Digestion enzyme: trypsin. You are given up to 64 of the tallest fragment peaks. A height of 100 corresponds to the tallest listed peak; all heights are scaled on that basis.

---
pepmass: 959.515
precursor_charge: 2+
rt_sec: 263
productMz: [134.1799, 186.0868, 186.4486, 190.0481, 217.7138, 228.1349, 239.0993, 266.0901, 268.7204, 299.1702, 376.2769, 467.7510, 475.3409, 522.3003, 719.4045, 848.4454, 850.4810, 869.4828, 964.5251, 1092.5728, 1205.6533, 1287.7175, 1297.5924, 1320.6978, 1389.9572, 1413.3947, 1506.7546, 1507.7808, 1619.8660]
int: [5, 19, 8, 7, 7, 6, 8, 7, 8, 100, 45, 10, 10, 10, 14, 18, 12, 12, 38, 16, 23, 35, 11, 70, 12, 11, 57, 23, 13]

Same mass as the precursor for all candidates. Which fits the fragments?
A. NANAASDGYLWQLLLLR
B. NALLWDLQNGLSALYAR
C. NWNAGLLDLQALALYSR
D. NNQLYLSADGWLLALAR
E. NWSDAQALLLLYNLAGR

B, that is, NALLWDLQNGLSALYAR.

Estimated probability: 99%
Peak identities:
b2	186.09
b3	299.17
y4	522.30
y8	850.48
y9	964.53
y10	1092.57
y11	1205.65
y12	1320.70
y13	1506.75
y14	1619.87